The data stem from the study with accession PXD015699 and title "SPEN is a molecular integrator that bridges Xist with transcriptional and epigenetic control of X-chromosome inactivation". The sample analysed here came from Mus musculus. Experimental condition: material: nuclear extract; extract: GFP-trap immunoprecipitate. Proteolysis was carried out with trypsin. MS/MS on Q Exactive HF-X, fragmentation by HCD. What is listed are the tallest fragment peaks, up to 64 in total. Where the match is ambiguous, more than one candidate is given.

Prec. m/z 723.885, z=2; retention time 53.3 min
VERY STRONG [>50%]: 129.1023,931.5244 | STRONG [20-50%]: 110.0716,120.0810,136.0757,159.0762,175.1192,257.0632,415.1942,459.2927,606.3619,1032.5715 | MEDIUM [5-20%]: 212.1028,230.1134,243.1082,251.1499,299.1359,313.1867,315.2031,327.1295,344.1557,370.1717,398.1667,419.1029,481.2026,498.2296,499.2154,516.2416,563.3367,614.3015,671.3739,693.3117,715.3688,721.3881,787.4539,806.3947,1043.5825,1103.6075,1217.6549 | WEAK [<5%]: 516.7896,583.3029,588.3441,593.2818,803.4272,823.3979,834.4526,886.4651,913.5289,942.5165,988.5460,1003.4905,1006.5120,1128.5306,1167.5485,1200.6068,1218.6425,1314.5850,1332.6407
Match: TGANATPLDFPSKK
How sure: confident, 99%
Formula: C64H103N17O21
Theoretical neutral mass: 1445.7514 Da
Intensity explained: 64%
Source protein: Splicing factor 1 (Sf1, Q64213)
Location: 3-16
Protein's organism: Mus musculus
Observed mass: 1445.755 Da
Assignments: immonium F at 120.0810 | y(1)-H2O at 129.1023 | b(2) at 159.0762 | b(3)-H2O at 212.1028 | b(3) at 230.1134 | internal GAN at 243.1082 | internal PSK at 313.1867 | b(4)-NH3 at 327.1295 | b(4) at 344.1557 | b(5)-NH3 at 398.1667 | b(5) at 415.1942 | y(4) at 459.2927 | b(6)-H2O at 498.2296 | b(6)-NH3 at 499.2154 | b(6) at 516.2416 | y(9) 2+ at 516.7896 | y(5)-H2O at 588.3441 | y(5) at 606.3619 | p-NH3 2+ at 715.3688 | y(6) at 721.3881 | b(9)-H2O at 823.3979 | y(8) at 931.5244 | y(9) at 1032.5715 | y(10) at 1103.6075 | y(11) at 1217.6549